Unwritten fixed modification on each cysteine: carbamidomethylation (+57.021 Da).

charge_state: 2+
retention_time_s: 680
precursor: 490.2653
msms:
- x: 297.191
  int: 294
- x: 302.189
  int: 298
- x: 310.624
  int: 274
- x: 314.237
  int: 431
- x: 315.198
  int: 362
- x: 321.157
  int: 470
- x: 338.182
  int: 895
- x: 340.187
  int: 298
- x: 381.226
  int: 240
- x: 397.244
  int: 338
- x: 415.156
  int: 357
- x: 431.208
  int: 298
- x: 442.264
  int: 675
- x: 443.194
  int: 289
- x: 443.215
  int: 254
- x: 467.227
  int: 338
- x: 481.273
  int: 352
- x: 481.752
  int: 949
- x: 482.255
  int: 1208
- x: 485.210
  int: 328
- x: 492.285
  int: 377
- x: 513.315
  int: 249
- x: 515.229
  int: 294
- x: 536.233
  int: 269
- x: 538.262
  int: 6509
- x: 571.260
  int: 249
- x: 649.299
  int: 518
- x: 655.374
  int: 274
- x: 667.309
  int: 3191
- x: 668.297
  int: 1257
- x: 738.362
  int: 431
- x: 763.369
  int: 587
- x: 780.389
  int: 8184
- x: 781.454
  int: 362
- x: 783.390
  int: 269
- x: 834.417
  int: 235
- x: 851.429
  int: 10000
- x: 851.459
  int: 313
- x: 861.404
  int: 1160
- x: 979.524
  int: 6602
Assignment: KALEAEYR (0.99)
Formula: C43H70N12O14 | Monoisotopic mass: 978.5134 Da | Intensity explained: 78% | Bonds covered: 6 of 7 | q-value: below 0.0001 | Protein: Outer membrane lipoprotein-related protein (BruAb1_0625, Q57ED4) | Measured neutral mass: 978.516 Da | Order not shown by the fragments: Y7-R8
Annotation:
321.157  y2-17
338.182  y2
442.264  b4
443.215  int(LEAE)
467.227  y3
481.752  parent-17^2
538.262  y4
649.299  y5-18
667.309  y5
763.369  y6-17
780.389  y6
851.429  y7
979.524  parent

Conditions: The sample comes from Brucella abortus. Enzymatic digestion was performed using trypsin. Instrument used: timsTOF Pro.